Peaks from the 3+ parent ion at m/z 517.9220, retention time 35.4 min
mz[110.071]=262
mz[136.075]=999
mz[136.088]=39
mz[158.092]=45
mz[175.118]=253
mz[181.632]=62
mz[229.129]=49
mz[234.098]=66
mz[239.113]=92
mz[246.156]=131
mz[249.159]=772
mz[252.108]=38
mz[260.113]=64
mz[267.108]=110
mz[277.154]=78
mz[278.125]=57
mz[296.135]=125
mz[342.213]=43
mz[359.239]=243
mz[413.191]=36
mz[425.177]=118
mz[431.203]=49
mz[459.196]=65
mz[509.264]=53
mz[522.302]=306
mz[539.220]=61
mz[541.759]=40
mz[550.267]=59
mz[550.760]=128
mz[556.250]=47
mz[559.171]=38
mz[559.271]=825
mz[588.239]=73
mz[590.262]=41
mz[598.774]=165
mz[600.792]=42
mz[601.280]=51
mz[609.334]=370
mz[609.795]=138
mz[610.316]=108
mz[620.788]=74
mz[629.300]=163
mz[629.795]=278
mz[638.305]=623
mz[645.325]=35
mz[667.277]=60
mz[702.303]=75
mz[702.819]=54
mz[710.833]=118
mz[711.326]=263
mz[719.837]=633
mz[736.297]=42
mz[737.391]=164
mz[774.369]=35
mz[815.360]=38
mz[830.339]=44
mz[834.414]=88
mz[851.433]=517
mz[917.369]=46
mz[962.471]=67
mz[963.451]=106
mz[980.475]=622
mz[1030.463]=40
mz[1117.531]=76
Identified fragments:
mz,ion
110.071,immonium H
136.075,immonium Y
158.092,y1-NH3
175.118,y1
229.129,y2-NH3
239.113,internal TH
246.156,y2
249.159,a2
267.108,internal HE
277.154,b2
278.125,internal GTH-H2O
296.135,internal GTH
342.213,y3-NH3
359.239,y3
425.177,internal GTHE
459.196,internal YGTH
522.302,y4
550.267,y9-H2O++
550.760,y9-NH3++
559.271,y9++
600.792,y10-H2O++
601.280,y10-NH3++
609.334,y5
609.795,y10++
629.300,y11-H2O++
629.795,y11-NH3++
638.305,y11++
710.833,y12-H2O++
711.326,y12-NH3++
719.837,y12++
737.391,y6
815.360,b7
834.414,y7-NH3
851.433,y7
962.471,y8-H2O
963.451,y8-NH3
980.475,y8
1030.463,b9
1117.531,y9
Assignment: LYGTHENQSYLAR
Match probability: 99%
Mods: none
Molecular formula: C68H102N20O22
Monoisotopic mass: 1550.7478 Da
Mass error: -2.3 ppm
Explained intensity: 86%
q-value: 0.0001
Protein: Monosaccharide-sensing protein 1 (MSSP1, Q96290)
Location: 258-270
Protein's organism: Arabidopsis thaliana
Neutral mass: 1550.744 Da
Residues the ladder does not order: none

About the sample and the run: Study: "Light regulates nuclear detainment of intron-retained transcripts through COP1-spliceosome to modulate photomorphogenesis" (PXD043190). This one is from Arabidopsis thaliana. The sample: genotype: DCS3 overexpression (HA tag); treatment: immunoprecipitation bait DCS3 (HA tag). The protein sample was treated with trypsin for digestion. Measured on Orbitrap Fusion (HCD).